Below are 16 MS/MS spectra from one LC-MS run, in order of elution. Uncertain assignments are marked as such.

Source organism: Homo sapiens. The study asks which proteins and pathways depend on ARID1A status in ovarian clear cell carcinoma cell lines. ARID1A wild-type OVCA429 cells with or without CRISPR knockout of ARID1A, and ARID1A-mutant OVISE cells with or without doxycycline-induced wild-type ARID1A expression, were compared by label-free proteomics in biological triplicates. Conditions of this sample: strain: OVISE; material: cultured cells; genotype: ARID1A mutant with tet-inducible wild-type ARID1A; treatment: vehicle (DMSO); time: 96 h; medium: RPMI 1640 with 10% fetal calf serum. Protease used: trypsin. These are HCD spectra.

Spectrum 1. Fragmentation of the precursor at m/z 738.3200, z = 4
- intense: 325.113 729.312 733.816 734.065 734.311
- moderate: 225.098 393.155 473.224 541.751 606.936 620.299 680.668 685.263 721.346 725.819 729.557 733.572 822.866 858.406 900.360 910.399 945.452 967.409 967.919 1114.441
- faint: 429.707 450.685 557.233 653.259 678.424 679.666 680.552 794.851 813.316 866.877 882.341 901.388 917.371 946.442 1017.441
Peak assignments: y5 = 620.299; y6 = 721.346; y7 = 858.406; y7^2+ = 429.707; y8 = 945.452; y8^2+ = 473.224; y9^2+ = 541.751; y13^2+ = 725.819; y15^2+ = 822.866; y17^3+ = 606.936; y18^2+ = 967.409; b8 = 917.371; b12^2+ = 653.259; y17-NH3^2+ = 901.388; b4-NH3 = 393.155; b6-NH3 = 685.263; b7-NH3 = 813.316; b8-NH3 = 900.360; b8-NH3^2+ = 450.685; b10-NH3 = 1114.441; b10-H2O^2+ = 557.233; precursor-H2O^4+ = 733.572; precursor-NH3^4+ = 733.816; int SH = 225.098; precursor-NH3^4+ isotope = 734.065; precursor-NH3^4+ 2nd isotope = 734.311; y18^2+ isotope = 967.919
Best match: QGSHYEQSVDSSGHSGSHHSHTTSQER at M+1
Chance of being right: 85%
Also possible: other 15%
Modified residues: none
Measured neutral mass: 2949.251 Da (M+1 peak)
Order not shown by the fragments: Q1-S8, G13-H14, S15-H18, T23-R27

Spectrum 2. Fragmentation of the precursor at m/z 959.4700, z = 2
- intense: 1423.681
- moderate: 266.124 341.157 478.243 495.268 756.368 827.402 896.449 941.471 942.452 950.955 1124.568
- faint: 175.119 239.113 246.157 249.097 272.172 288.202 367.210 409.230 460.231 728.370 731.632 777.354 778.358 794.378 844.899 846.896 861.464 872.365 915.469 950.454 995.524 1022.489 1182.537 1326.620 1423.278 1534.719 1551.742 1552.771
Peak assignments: y1 = 175.119; y2 = 272.172; y3 = 409.230; y8 = 896.449; y9 = 995.524; y10 = 1124.568; y12 = 1326.620; y13 = 1423.681; y14 = 1551.742; y15^2+ = 844.899; b3 = 367.210; b4 = 495.268; b7 = 794.378; b9 = 1022.489; y14-NH3 = 1534.719; b4-NH3 = 478.243; b7-NH3 = 777.354; precursor-NH3^2+ = 950.955; int TH = 239.113; int HQ = 266.124
Best match: KTHQPSDEVGTSIEHPR
Chance of being right: 99%
Modified residues: none
Precursor mass error: -4.5 ppm
Measured neutral mass: 1916.925 Da
Order not shown by the fragments: K1-T2, S6-D7, G10-E14

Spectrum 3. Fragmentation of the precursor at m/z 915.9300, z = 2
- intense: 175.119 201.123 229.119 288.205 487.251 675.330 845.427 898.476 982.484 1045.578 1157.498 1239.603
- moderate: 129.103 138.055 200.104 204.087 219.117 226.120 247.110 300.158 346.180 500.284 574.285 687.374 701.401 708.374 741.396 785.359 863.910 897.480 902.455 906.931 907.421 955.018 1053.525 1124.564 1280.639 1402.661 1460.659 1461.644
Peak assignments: y1 = 175.119; y5 = 708.374; y6 = 845.427; y7 = 982.484; y8 = 1053.525; y9 = 1124.564; y10 = 1239.603; y11 = 1402.661; b2 = 229.119; b3 = 300.158; a2 = 201.123; precursor-NH3^2+ = 906.931
Best match: DLAQYDAAHHEEFKR at M+1
Chance of being right: 90%
Modified residues: none
Measured neutral mass: 1829.845 Da (M+1 peak)
Order not shown by the fragments: D1-L2, E11-K14

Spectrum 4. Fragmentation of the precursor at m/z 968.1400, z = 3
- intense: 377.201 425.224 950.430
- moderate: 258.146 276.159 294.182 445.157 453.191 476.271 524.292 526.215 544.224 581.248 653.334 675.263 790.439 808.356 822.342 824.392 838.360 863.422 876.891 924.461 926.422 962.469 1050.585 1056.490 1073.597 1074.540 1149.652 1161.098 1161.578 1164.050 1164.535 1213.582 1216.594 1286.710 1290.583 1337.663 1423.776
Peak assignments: y2 = 276.159; y3 = 377.201; y4 = 476.271; y7 = 790.439; y9 = 1050.585; y10 = 1149.652; y11 = 1286.710; y12 = 1423.776; y20^2+ = 1161.098; b4 = 453.191; b5 = 581.248; b8 = 838.360; b14^2+ = 808.356; b15^2+ = 876.891; b16^2+ = 926.422; b18^2+ = 1056.490; b20^2+ = 1164.050; b21^2+ = 1213.582; y2-H2O = 258.146; y21-NH3^2+ = 1216.594
Best match: MPSHQGAEQQQQQHHVFISQVVTEK at M+1
Chance of being right: 90%
Modified residues: none
Measured neutral mass: 2901.398 Da (M+1 peak)
Order not shown by the fragments: M1-H4, G6-E8, F17-I18, S19-Q20, E24-K25

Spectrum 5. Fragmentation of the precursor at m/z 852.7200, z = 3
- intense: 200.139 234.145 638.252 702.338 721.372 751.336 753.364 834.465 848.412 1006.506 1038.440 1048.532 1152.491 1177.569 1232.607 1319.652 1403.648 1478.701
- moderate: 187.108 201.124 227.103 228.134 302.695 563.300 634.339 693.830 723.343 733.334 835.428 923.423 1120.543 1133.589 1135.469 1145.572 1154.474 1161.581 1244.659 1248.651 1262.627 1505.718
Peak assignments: y2 = 234.145; y5 = 563.300; y6 = 634.339; y7 = 721.372; y8 = 834.465; y10 = 1006.506; y11 = 1120.543; y12 = 1177.569; y14 = 1403.648; y14^2+ = 702.338; b5 = 638.252; b6 = 751.336; b8 = 923.423; b9 = 1038.440; b10 = 1152.491; y14-NH3^2+ = 693.830; b6-H2O = 733.334; b10-NH3 = 1135.469; a6 = 723.343; int VS = 187.108; int LS = 201.124; int PE = 227.103
Best match: HEENQLTADNPEGNGDLSATEVSK at M+1
Chance of being right: 90%
Modified residues: none
Measured neutral mass: 2555.138 Da (M+1 peak)
Order not shown by the fragments: H1-Q5, T7-A8, P11-E12, G15-D16, T20-V22, S23-K24

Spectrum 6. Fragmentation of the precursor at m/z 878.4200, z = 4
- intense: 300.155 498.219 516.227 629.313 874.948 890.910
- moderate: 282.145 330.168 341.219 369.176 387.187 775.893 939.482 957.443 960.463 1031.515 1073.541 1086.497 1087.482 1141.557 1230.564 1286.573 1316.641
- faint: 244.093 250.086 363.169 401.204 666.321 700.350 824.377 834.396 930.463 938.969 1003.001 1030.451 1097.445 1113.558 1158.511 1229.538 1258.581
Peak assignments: y13^2+ = 775.893; y15^2+ = 874.948; y16^2+ = 938.969; y18^2+ = 1003.001; y19^2+ = 1031.515; y21^2+ = 1141.557; b8^2+ = 363.169; b11 = 1030.451; b12 = 1087.482; b13 = 1158.511; b14 = 1229.538; b15 = 1286.573; y16-NH3^2+ = 930.463; a15 = 1258.581
Best match: LSSAHN(+0.98)GGSAFGAAGYGGAQPTPPMPTRPVSFHER
Chance of being right: 90%
Modified residues: deamidation on N6
Precursor mass error: -0.7 ppm
Measured neutral mass: 3509.651 Da
Order not shown by the fragments: L1-G8, S9-F11, G18-A19, P21-T22, P23-R35

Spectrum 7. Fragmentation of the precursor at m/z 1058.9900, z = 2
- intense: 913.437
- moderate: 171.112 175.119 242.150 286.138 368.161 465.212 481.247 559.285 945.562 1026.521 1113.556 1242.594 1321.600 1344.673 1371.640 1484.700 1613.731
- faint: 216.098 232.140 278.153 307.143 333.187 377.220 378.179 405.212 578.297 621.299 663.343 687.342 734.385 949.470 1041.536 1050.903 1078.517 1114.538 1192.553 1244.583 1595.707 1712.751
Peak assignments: y1 = 175.119; y2 = 232.140; y3 = 333.187; y5 = 559.285; y6 = 687.342; y8 = 913.437; y9 = 1026.521; y10 = 1113.556; y11 = 1242.594; y12 = 1371.640; b2 = 216.098
Best match: NTSSLELEESLPEQPETGR at M+1
Chance of being right: 65%
Also possible: N(+0.98)TSSLELEESLPEQPETGR 20%
A deamidated peptide is hard to tell from a heavier isotope of the unmodified one.
Measured neutral mass: 2115.965 Da (M+1 peak)

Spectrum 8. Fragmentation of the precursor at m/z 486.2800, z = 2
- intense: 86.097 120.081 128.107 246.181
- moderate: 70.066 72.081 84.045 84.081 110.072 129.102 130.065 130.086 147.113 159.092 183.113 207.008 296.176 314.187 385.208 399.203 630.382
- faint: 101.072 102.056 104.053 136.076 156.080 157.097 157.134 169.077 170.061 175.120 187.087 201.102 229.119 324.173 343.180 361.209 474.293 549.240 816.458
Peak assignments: y1 = 147.113; y2 = 246.181; y3 = 361.209; y4 = 474.293; y6 = 630.382; y7 = 816.458; b3 = 399.203; y1-H2O = 129.102; y1-NH3 = 130.086; b2-H2O = 324.173; a1 = 128.107; a2 = 314.187; int GV = 157.097; int ID = 229.119; int GVID = 385.208; V immonium = 72.081; K-NH3 immonium = 84.081; L/I immonium = 86.097; W immonium = 159.092
Best match: (+42.01)-LWGVIDVK
Chance of being right: 99%
Modified residues: acetylation on the N-terminus
Precursor mass error: -3.4 ppm
Measured neutral mass: 970.545 Da
Order not shown by the fragments: none

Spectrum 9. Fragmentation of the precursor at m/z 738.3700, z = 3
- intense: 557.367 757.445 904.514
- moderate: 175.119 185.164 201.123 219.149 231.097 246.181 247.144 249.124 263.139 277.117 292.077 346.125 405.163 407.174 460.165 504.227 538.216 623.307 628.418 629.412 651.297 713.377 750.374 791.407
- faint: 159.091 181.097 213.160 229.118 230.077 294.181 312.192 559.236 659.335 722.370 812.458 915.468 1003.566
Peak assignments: y2 = 246.181; y5 = 557.367; y7 = 757.445; y8 = 904.514; b2 = 247.144; b3 = 407.174; b4 = 538.216; b5 = 651.297; b6 = 750.374; a2 = 219.149; a5 = 623.307; a6 = 722.370; int LV-CO = 185.164; int VT = 201.123; int LV = 213.160; int DN = 230.077; int TE = 231.097; int FE-CO = 249.124; int FE = 277.117; int C(+57.02)M = 292.077; int PTI-H2O = 294.181; int PTI = 312.192; int TED = 346.125; int C(+57.02)ML = 405.163; int TEDN = 460.165; int VC(+57.02)ML = 504.227
Best match: FVC(+57.02)MLVTEDNVFEAPTIVK at M+1
Chance of being right: 50%
Also possible: FVC(+57.02)MLVTEDN(+0.98)VFEAPTIVK 40%
A deamidated peptide is hard to tell from a heavier isotope of the unmodified one.
Measured neutral mass: 2212.088 Da (M+1 peak)

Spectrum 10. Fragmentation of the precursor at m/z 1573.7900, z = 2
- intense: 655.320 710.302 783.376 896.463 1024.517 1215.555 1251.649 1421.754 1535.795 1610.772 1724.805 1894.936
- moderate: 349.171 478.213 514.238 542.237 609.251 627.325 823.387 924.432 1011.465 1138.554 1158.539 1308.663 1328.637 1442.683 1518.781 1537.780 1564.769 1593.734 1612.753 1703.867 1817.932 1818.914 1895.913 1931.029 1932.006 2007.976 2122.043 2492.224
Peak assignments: y3 = 349.171; y4 = 478.213; y5 = 609.251; y6 = 710.302; y7 = 823.387; y8 = 924.432; y9 = 1011.465; y10 = 1158.539; y11 = 1215.555; y12 = 1328.637; y13 = 1442.683; y15 = 1610.772; y16 = 1724.805; y18 = 1894.936; y19 = 2007.976; y20 = 2122.043; b4 = 542.237; b5 = 655.320; b6 = 783.376; b7 = 896.463; b8 = 1024.517; b9 = 1138.554; b10 = 1251.649; b11 = 1308.663; b12 = 1421.754; b13 = 1535.795; b15 = 1703.867; b16 = 1817.932; b17 = 1931.029; y15-NH3 = 1593.734; b13-NH3 = 1518.781; a4 = 514.238; a5 = 627.325; precursor-NH3^2+ = 1564.769
Best match: FQEHLQLQNLGINPANIGFSTLTMESDK at M+1
Chance of being right: 90%
Modified residues: none
Measured neutral mass: 3145.565 Da (M+1 peak)
Order not shown by the fragments: F1-H4, P14-A15, S26-K28

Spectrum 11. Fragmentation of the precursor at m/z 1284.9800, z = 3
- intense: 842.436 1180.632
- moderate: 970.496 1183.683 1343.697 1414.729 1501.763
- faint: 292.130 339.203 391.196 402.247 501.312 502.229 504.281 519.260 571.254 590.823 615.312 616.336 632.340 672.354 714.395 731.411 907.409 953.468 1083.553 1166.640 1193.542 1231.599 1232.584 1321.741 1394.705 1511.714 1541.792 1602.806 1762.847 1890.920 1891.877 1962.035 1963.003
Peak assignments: y3 = 402.247; y4 = 501.312; y5 = 616.336; y7 = 842.436; y8 = 970.496; y10 = 1180.632; y10^2+ = 590.823; y11 = 1343.697; y11^2+ = 672.354; y12 = 1414.729; y13 = 1501.763; y14 = 1602.806; y15 = 1762.847; y16 = 1890.920; b3 = 391.196; b4 = 519.260; b5 = 632.340; b6 = 731.411; b10 = 1183.683; b16 = 1962.035; y8-NH3 = 953.468; b4-NH3 = 502.229; b5-NH3 = 615.312; b10-NH3 = 1166.640; int YQ = 292.130; int PLQ = 339.203; int VYQI = 504.281
Best match: QVYQIVKPLNPNFC(+57.02)FLQC(+57.02)TSAYPLQPEDVNLR at M+1
Chance of being right: 80%
Also possible: QVYQIVKPLNPNFC(+57.02)FLQ(+0.98)C(+57.02)TSAYPLQPEDVNLR 5%; other 15%
A deamidated peptide is hard to tell from a heavier isotope of the unmodified one.
Measured neutral mass: 3851.918 Da (M+1 peak)

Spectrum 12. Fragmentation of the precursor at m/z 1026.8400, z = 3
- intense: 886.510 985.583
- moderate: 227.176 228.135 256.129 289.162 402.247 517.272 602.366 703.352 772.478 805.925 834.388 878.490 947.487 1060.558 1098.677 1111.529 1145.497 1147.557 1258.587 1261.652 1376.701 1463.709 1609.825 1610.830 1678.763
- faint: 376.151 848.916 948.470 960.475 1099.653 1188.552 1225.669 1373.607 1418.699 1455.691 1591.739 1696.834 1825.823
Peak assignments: y3 = 402.247; y5 = 602.366; y7 = 772.478; y8 = 886.510; y9 = 985.583; y10 = 1098.677; b10 = 1145.497; b11 = 1258.587
Best match: AC(+57.02)GYDSLQHLINQNSDYLVNGISLNLR at M+1
Chance of being right: 45%
Also possible: AC(+57.02)GYDSLQHLIN(+0.98)QNSDYLVNGISLNLR 30%; AC(+57.02)GYDSLQHLINQN(+0.98)SDYLVNGISLNLR 10%; AC(+57.02)GYDSLQHLINQ(+0.98)NSDYLVNGISLNLR 5%
Measured neutral mass: 3077.498 Da (M+1 peak)

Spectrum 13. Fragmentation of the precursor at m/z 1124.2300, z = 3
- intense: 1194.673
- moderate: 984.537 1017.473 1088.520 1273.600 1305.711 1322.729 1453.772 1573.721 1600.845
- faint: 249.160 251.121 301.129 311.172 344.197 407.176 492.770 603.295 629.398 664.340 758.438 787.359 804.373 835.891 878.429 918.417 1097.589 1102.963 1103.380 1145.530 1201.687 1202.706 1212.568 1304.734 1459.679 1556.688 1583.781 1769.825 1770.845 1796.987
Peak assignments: y5 = 629.398; y6 = 758.438; y8 = 984.537; y8^2+ = 492.770; y10 = 1194.673; y11 = 1322.729; y12 = 1453.772; y13 = 1600.845; y15 = 1796.987; b6 = 804.373; b7 = 918.417; b8 = 1017.473; b9 = 1088.520; b10 = 1145.530; b11 = 1273.600; b12 = 1459.679; b13 = 1573.721; b13^2+ = 787.359; b14^2+ = 835.891; b15 = 1769.825; y11-H2O = 1304.734; y11-NH3 = 1305.711; b13-NH3 = 1556.688; a2 = 249.160; int WN = 301.129; int NPV = 311.172; int PVF = 344.197; int FMQ = 407.176; int PVFMQ = 603.295
Best match: YINFEHNVAGQWNPVFMQPLPEEEIVIR at M+1
Chance of being right: 90%
Modified residues: none
Measured neutral mass: 3369.668 Da (M+1 peak)
Order not shown by the fragments: Y1-H6, P19-L20, P21-E22, E24-R28

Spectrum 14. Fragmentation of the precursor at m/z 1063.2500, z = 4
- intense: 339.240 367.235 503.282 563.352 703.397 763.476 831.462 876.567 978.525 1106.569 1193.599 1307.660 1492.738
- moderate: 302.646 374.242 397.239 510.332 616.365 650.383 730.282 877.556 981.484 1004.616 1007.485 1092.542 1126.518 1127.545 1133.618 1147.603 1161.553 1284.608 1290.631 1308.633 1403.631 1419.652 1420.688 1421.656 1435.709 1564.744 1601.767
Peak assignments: y3 = 374.242; y4 = 503.282; y5 = 616.365; y6 = 703.397; y7 = 831.462; y8 = 978.525; y9 = 1106.569; y10 = 1193.599; y11 = 1307.660; y12 = 1435.709; y13 = 1564.744; b4 = 367.235; b6 = 563.352; b7 = 650.383; b8 = 763.476; b9 = 876.567; b11 = 1004.616; b15 = 1492.738; y11-NH3 = 1290.631; a4 = 339.240
Best match: PGLVPVSIIGAEDEDFENELETN(+0.98)SEEQNSQFQSLEQVK
Chance of being right: 40%
Also possible: PGLVPVSIIGAEDEDFENELETNSEEQNSQFQSLEQVK at M+1 25%; PGLVPVSIIGAEDEDFEN(+0.98)ELETNSEEQNSQFQSLEQVK 25%
Measured neutral mass: 4248.971 Da

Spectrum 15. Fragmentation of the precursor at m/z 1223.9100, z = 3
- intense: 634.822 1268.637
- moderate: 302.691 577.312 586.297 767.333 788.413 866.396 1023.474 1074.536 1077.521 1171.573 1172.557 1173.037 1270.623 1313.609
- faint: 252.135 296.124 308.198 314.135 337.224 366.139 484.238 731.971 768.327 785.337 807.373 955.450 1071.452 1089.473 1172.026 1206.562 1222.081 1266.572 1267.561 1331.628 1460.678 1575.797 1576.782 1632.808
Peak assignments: y9 = 807.373; y12 = 1074.536; y13 = 1171.573; y13^2+ = 586.297; y14 = 1268.637; y14^2+ = 634.822; y17 = 1575.797; y17^2+ = 788.413; b10 = 1089.473; b10-H2O = 1071.452; int GPP = 252.135; int PPI = 308.198
Best match: EANN(+0.98)GPPFNFPGNFGGSNAFGPPIPPPGLGGGAFGDAR
Chance of being right: 45%
Also possible: EAN(+0.98)NGPPFNFPGNFGGSNAFGPPIPPPGLGGGAFGDAR 5%; EANNGPPFN(+0.98)FPGNFGGSNAFGPPIPPPGLGGGAFGDAR 5%; other 45%
The doubt is over which residue is modified.
Measured neutral mass: 3668.708 Da

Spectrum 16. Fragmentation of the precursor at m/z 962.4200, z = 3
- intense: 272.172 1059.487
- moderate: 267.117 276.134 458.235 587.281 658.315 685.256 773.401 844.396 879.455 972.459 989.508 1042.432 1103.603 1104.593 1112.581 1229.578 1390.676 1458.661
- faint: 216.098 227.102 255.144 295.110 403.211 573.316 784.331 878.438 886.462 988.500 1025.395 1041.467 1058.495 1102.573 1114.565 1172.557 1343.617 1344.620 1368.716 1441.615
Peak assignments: y2 = 272.172; y4 = 458.235; y5 = 587.281; y6 = 658.315; y7 = 844.396; y8 = 972.459; y9 = 1059.487; y10 = 1172.557; y11 = 1229.578; y12 = 1344.620; b2 = 295.110; b5 = 685.256; b6 = 784.331; b8 = 1042.432; y2-NH3 = 255.144; y9-H2O = 1041.467; y13-H2O = 1441.615; b8-NH3 = 1025.395; a2 = 267.117; int SQ = 216.098; int EP = 227.102
Best match: MYENFVEEVDAVDN(+0.98)GISQWAEGEPR
Chance of being right: 55%
Also possible: MYENFVEEVDAVDNGISQWAEGEPR at M+1 45%
A deamidated peptide is hard to tell from a heavier isotope of the unmodified one.
Measured neutral mass: 2884.238 Da